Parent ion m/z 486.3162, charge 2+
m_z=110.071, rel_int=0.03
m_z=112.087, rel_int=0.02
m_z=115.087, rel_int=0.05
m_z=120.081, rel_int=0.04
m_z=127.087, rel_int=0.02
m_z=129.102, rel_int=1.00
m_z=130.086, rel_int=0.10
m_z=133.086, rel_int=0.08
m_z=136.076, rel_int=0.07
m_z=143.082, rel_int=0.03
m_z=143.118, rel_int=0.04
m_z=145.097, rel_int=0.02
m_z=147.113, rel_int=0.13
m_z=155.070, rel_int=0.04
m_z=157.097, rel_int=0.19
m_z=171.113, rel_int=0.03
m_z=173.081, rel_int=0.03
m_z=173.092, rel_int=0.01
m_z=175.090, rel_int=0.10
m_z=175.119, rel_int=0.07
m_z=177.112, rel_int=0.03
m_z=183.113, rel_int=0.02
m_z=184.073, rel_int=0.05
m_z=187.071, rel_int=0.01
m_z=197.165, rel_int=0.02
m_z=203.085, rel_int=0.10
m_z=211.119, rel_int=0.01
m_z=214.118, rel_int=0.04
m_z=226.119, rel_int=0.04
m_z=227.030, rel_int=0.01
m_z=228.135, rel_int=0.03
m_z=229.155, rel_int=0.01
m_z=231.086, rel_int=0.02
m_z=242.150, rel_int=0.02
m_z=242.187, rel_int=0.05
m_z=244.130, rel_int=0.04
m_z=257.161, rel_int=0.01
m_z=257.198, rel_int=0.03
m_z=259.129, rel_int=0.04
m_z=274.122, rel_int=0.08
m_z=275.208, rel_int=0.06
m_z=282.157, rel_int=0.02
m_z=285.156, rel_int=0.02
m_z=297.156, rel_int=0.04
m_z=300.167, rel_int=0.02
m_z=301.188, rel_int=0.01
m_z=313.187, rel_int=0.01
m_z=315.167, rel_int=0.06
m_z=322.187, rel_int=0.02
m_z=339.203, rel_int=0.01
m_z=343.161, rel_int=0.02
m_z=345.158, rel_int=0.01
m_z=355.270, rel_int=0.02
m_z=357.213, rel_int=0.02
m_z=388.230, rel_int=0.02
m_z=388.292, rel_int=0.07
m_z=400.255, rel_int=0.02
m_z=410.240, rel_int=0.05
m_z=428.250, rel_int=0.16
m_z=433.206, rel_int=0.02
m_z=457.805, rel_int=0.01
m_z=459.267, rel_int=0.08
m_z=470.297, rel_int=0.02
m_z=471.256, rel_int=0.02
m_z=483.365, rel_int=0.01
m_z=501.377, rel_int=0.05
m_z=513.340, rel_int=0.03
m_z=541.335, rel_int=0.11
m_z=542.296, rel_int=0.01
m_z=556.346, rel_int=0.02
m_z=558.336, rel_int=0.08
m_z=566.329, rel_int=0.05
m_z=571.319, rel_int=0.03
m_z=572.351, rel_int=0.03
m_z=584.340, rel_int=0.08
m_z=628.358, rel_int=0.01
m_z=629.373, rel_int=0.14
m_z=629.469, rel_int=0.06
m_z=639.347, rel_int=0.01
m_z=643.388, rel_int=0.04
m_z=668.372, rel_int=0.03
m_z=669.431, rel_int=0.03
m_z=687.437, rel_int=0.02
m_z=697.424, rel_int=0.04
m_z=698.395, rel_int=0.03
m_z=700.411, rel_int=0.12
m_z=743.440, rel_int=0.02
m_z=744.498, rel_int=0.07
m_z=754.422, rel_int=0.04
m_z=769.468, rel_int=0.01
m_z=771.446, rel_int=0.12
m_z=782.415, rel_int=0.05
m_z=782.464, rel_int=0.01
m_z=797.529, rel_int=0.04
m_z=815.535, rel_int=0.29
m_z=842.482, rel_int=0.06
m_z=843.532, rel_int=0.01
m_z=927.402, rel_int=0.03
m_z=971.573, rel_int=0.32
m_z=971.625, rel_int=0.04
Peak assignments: 147.113 y1 +K; 275.208 y2 +K; 388.292 y3 +L; 501.377 y4 +I; 629.469 y5 +K; 744.498 y6 +D; 815.535 y7 +A; 457.805 y8 2+ +V; 157.097 b2 +GV; 228.135 b3 +A; 343.161 b4 +D; 471.256 b5 +K; 584.340 b6 +I; 697.424 b7 +L; 130.086 y1-NH3; 257.198 y2-H2O; 483.365 y4-H2O; 797.529 y7-H2O; 566.329 b6-H2O; 129.102 a2; 315.167 a4; 556.346 a6; 669.431 a7; 971.625 precursor; 143.118 int. VA-CO; 171.113 int. VA; 187.071 int. AD; 242.187 int. KI; 244.130 int. DK; 355.270 int. KIL; 357.213 int. DKI; 428.250 int. ADKI; 470.297 int. DKIL
Sequence: GVADKILKK, high
Elemental formula: C44H82N12O12; Error: +0.3 ppm; Explained intensity: 51%; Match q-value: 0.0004; From protein: N-myc-interactor (NMI, Q13287); Measured neutral mass: 970.618 Da

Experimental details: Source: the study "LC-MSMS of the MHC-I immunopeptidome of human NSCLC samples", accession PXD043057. The sample material stems from Homo sapiens. The peptides were analyzed without enzymatic digestion. MS used: orbitrap.